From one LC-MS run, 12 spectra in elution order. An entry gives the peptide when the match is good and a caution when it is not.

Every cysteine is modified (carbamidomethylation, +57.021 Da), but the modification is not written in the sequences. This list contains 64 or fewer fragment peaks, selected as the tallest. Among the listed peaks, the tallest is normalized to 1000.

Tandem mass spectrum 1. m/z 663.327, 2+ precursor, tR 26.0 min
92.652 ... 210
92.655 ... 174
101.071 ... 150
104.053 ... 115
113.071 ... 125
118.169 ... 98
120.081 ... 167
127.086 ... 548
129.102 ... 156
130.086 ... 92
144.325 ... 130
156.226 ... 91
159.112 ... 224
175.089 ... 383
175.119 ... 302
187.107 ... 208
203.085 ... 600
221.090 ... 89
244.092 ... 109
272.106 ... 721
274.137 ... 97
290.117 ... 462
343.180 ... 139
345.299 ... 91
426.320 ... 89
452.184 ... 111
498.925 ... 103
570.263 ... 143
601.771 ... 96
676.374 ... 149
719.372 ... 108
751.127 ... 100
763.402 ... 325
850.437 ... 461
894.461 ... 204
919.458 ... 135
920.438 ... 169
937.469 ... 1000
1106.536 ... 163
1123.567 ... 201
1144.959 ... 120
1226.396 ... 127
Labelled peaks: 175.119 -> y1 +R; 676.374 -> y6; 763.402 -> y7 +S; 850.437 -> y8 +S; 937.469 -> y9 +S; 1123.567 -> y11 +SV; 203.085 -> b2 +AM; 290.117 -> b3 +S; 919.458 -> y9-H2O; 920.438 -> y9-NH3; 1106.536 -> y11-NH3; 272.106 -> b3-H2O; 175.089 -> a2; 159.112 -> int. SV-CO; 187.107 -> int. SV; 274.137 -> int. SVS; 104.053 -> imm. M
Likeliest peptide: AMSVSSSSSGIR(cit)R [highly likely]

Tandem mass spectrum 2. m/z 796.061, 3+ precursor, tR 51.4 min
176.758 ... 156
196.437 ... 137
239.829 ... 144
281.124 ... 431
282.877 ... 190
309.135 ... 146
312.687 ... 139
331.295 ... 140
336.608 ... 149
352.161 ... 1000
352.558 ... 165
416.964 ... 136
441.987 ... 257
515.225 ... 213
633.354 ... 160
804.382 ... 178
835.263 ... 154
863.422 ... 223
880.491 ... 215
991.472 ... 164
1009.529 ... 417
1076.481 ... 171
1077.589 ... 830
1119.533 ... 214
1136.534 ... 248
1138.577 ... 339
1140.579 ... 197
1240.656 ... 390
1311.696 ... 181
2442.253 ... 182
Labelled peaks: 880.491 -> y7; 1009.529 -> y8 +E; 1138.577 -> y9 +E; 1136.534 -> y18++; 863.422 -> b7; 991.472 -> b8 +Q; 1119.533 -> b9 +Q
Likeliest peptide: LAEERYTQQQEEYDSVLRK via the M+1 peak [highly likely]

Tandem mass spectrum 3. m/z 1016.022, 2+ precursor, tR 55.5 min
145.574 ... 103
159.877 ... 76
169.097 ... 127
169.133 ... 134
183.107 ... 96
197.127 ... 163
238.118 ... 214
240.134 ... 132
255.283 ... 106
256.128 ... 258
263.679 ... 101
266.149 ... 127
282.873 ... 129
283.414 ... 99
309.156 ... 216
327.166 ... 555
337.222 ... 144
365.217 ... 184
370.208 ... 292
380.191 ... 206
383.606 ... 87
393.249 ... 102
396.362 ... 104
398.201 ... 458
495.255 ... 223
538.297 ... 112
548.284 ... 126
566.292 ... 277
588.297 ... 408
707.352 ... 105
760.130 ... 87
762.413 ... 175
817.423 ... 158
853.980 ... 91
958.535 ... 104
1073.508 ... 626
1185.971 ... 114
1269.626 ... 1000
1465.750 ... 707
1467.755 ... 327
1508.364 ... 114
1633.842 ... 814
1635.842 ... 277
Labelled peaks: 588.297 -> y6; 1073.508 -> y11; 1269.626 -> y13 +PV; 1465.750 -> y15 +PV; 1633.842 -> y17 +PA; 817.423 -> y17++; 169.097 -> b2 +AP; 256.128 -> b3 +S; 327.166 -> b4 +A; 398.201 -> b5 +A; 495.255 -> b6 +P; 566.292 -> b7 +A; 762.413 -> b9 +PV; 958.535 -> b11 +PV; 238.118 -> b3-H2O; 309.156 -> b4-H2O; 380.191 -> b5-H2O; 548.284 -> b7-H2O; 370.208 -> a5; 538.297 -> a7; 169.133 -> int. PV-CO; 197.127 -> int. PV; 240.134 -> int. AAP; 266.149 -> int. PAP; 365.217 -> int. PAPV; 393.249 -> int. PVPV
Likeliest peptide: APSAAPAPVPVPASETPSAADK [highly likely]

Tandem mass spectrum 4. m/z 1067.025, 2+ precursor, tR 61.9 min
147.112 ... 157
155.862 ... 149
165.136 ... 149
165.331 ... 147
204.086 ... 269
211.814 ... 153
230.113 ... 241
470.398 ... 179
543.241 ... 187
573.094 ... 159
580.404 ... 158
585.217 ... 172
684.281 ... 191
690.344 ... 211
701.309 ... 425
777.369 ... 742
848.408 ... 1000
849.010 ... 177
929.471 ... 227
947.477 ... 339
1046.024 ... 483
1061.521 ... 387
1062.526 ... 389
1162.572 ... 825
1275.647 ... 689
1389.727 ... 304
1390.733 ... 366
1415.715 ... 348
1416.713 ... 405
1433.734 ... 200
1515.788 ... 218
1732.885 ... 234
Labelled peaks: 147.112 -> y1 +K; 690.344 -> y6; 777.369 -> y7 +S; 848.408 -> y8 +A; 947.477 -> y9 +V; 1061.521 -> y10 +N; 1162.572 -> y11 +T; 1275.647 -> y12 +L; 230.113 -> b3 +SAA; 929.471 -> y9-H2O; 585.217 -> b6-H2O; 684.281 -> b7-H2O; 1062.526 -> y10 isotope
Likeliest peptide: SAAEEN(deam)VRLTNVASNDNSLK [about even] or SAAEENVRLTN(deam)VASNDNSLK [less likely] or SAAEENVRLTNVASNDNSLK via the M+1 peak [less likely]
The 1 Da shift has two readings: isotope or deamidation.

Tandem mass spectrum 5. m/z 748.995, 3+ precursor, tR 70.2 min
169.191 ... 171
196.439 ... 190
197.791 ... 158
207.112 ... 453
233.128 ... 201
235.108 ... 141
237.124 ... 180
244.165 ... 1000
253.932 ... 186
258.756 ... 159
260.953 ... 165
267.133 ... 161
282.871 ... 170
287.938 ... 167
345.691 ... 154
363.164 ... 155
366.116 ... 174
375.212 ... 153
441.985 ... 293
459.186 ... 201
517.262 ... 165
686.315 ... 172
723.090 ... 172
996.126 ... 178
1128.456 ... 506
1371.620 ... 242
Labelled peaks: 244.165 -> y2 +PK; 517.262 -> y5 +TGD; 1371.620 -> y12; 686.315 -> y12++; 235.108 -> b2 +AY; 207.112 -> a2
Likeliest peptide: AYDPYTYPNDYDLHTGDPK [about even]

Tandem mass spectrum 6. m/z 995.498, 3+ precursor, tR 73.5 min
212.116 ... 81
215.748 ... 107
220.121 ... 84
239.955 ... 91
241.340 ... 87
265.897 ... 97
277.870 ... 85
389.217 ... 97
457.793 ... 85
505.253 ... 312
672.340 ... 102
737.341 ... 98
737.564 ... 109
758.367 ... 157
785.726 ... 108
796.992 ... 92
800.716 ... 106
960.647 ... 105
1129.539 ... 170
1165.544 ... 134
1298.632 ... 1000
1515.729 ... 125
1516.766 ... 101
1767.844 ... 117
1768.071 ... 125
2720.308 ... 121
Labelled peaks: 505.253 -> y4; 672.340 -> y12++; 1515.729 -> y14 +GD; 758.367 -> y14++; 1129.539 -> y21++; 1298.632 -> y25++
Likeliest peptide: TTGKPVAASLCIGPDGDLNRVSPGDCAVR via the M+1 peak [about even]

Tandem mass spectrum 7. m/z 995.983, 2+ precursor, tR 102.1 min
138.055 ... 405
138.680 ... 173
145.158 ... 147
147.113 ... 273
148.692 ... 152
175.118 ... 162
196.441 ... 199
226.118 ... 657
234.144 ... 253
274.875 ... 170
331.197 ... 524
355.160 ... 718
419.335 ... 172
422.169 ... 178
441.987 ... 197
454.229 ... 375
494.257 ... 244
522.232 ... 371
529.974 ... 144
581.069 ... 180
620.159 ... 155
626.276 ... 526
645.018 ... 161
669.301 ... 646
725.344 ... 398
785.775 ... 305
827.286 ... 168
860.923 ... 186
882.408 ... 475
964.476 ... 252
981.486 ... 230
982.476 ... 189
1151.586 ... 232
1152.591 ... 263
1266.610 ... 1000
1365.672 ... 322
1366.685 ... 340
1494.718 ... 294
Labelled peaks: 147.113 -> y1 +K; 234.144 -> y2 +S; 522.232 -> y4 +CQ; 669.301 -> y5 +F; 882.408 -> y7 +NV; 981.486 -> y8 +V; 1151.586 -> y10 +GI; 1266.610 -> y11 +N(deam); 1365.672 -> y12 +V; 1494.718 -> y13 +E; 626.276 -> b6; 725.344 -> b7 +V; 226.118 -> int. PQ; 355.160 -> int. PQE; 454.229 -> int. PQEV; 1152.591 -> y10 isotope; 1366.685 -> y12 isotope
Likeliest peptide: VGDPQEVN(deam)GIVNVFCQSK [almost certain]

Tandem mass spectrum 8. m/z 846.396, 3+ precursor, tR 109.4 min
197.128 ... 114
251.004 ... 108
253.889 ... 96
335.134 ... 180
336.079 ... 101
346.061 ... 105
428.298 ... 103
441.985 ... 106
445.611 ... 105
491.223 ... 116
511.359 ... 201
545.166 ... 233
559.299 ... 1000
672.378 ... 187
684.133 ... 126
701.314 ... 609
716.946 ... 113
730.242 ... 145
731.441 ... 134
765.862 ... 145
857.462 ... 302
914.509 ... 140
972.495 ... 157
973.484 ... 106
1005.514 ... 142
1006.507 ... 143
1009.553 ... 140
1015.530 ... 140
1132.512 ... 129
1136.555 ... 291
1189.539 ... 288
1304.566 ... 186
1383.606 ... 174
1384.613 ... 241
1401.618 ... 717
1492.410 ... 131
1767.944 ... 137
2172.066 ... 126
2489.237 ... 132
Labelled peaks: 559.299 -> y4; 672.378 -> y5 +L; 857.462 -> y7 +GQ; 972.495 -> y8 +D; 1132.512 -> y9 +C; 1189.539 -> y10 +G; 1304.566 -> y11 +N(deam); 1401.618 -> y12 +P; 701.314 -> y12++; 511.359 -> b5; 731.441 -> b7 +GY; 1005.514 -> b9 +NC; 1136.555 -> b10 +M; 1383.606 -> y12-H2O; 335.134 -> int. GYN; 545.166 -> int. PN(deam)GCD; 1384.613 -> y12-H2O isotope
Likeliest peptide: KIVGIGYNCMPN(deam)GCDGQLPWTR [about even]

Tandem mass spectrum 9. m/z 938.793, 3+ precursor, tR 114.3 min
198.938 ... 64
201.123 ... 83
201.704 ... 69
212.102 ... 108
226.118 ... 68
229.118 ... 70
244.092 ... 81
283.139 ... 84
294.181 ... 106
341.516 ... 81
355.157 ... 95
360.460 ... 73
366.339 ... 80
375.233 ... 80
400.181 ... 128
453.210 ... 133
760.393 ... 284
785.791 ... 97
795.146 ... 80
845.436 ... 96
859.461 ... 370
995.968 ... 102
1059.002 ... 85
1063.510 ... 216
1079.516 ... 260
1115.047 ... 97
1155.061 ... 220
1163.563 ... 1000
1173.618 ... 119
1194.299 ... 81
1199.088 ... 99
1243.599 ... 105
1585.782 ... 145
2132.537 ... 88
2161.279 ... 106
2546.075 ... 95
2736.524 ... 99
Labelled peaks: 375.233 -> y3 +TVR; 760.393 -> y7; 859.461 -> y8 +V; 1173.618 -> y11 +SNI; 1079.516 -> y21++; 1115.047 -> y22++ +A; 1163.563 -> y23++ +P; 1199.088 -> y24++ +A; 1155.061 -> y23-NH3++; 212.102 -> b3-H2O; 400.181 -> b5-H2O; 201.123 -> int. TV
Likeliest peptide: AASTSAPAPASTSSGDLFSNIVAQGETVR with a sodium ion in place of a proton (+21.982 Da); the site is not settled [about even]

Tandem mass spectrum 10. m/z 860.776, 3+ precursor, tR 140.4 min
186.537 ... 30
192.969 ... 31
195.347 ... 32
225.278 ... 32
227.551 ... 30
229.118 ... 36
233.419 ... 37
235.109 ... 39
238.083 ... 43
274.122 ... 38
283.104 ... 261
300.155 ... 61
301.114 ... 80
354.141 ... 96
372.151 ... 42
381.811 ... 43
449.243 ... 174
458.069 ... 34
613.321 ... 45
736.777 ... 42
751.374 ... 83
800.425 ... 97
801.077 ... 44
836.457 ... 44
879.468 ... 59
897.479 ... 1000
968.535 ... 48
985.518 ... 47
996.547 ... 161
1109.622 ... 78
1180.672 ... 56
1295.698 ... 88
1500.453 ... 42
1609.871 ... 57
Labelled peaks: 800.425 -> y7; 897.479 -> y8 +P; 449.243 -> y8++; 996.547 -> y9 +V; 1109.622 -> y10 +I; 1180.672 -> y11 +A; 1295.698 -> y12 +D; 968.535 -> y18++; 301.114 -> b3 +EGN; 372.151 -> b4 +A; 879.468 -> y8-H2O; 283.104 -> b3-H2O; 354.141 -> b4-H2O; 229.118 -> int. LD; 300.155 -> int. ALD
Likeliest peptide: EGNANGTTLLEALDAIVPPSRPTDK via the M+1 peak [highly likely]

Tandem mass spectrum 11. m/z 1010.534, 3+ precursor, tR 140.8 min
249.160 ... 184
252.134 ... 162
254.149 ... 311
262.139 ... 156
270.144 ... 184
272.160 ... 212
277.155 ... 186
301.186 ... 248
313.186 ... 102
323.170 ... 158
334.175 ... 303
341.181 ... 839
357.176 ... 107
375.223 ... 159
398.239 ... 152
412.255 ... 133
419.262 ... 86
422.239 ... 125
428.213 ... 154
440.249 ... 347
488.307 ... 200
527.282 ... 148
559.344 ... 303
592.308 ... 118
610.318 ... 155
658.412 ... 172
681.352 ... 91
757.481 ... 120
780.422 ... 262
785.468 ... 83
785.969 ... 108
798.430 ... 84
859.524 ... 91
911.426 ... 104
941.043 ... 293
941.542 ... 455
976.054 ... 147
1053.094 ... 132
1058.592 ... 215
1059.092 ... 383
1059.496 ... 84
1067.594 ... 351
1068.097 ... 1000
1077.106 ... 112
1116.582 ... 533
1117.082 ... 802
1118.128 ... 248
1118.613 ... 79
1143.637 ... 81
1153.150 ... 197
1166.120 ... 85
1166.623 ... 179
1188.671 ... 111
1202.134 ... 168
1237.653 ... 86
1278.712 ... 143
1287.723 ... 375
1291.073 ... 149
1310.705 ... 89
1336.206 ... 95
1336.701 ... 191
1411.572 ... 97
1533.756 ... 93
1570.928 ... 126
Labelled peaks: 262.139 -> y2 +DK; 375.223 -> y3 +L; 488.307 -> y4 +L; 559.344 -> y5 +A; 658.412 -> y6 +V; 757.481 -> y7 +V; 785.468 -> y15++; 941.043 -> y18++ +PVD; 1116.582 -> y21++ +PSS(ph); 1166.120 -> y22++ +V; 1336.206 -> y26++; 272.160 -> b3 +GLT; 798.430 -> b9; 1067.594 -> y21-H3PO4++; 254.149 -> b3-H2O; 341.181 -> b4-H2O; 610.318 -> b7-H2O; 681.352 -> b8-H2O; 780.422 -> b9-H2O; 252.134 -> int. PTA-H2O; 270.144 -> int. PTA; 357.176 -> int. SPTA; 440.249 -> int. PTAAV; 785.969 -> y15++ isotope; 941.542 -> y18++ isotope; 1117.082 -> y21++ isotope; 1166.623 -> y22++ isotope; 1336.701 -> y26++ isotope
Likeliest peptide: GLTSPTAAVPSS(ph)PVDRGQVSAITVVALLDK [more likely than not] or GLTSPTAAVPS(ph)SPVDRGQVSAITVVALLDK [less likely]
Localization is not certain.

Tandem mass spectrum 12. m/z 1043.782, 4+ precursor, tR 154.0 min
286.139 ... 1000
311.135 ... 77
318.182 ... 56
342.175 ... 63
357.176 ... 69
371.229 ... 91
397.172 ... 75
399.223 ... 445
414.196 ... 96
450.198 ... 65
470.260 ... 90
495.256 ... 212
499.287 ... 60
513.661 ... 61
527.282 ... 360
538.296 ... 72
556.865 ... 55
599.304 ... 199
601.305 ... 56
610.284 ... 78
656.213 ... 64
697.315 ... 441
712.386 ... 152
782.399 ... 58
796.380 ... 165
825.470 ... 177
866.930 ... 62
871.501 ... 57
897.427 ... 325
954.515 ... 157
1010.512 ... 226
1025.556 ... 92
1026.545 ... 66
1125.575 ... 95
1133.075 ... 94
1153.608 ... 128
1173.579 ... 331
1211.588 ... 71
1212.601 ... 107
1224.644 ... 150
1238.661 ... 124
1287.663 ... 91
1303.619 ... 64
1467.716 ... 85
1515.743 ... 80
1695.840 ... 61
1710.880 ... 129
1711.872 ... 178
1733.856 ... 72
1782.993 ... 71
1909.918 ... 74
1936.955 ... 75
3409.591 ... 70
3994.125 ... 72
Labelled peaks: 495.256 -> y4; 610.284 -> y5 +D; 697.315 -> y6 +S; 796.380 -> y7 +V; 897.427 -> y8 +T; 1010.512 -> y9 +L; 1173.579 -> y10 +Y; 1710.880 -> y15; 1211.588 -> y22++; 1467.716 -> y27++; 1695.840 -> y31++; 286.139 -> b3 +DGL; 399.223 -> b4 +L; 527.282 -> b5 +Q; 782.399 -> b8 +PGT; 1125.575 -> b11 +TLE; 1238.661 -> b12 +L; 1515.743 -> y28-NH3++; 371.229 -> a4; 499.287 -> a5; 318.182 -> int. GFI; 342.175 -> int. NNL; 357.176 -> int. PGTT; 470.260 -> int. PGTTL; 538.296 -> int. PVNNL; 599.304 -> int. PGTTLE; 1711.872 -> y15 isotope
Likeliest peptide: DGLLQPGTTLELLEAQAASGFIVDPVNNLYLTVSDAYNK + a sodium ion in place of a proton (+21.982 Da) (site open) [about even]

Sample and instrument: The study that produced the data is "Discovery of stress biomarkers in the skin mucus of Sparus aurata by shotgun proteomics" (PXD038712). Sample source (organism): Sparus aurata. The protein sample was treated with trypsin for digestion. Source instrument: Q Exactive.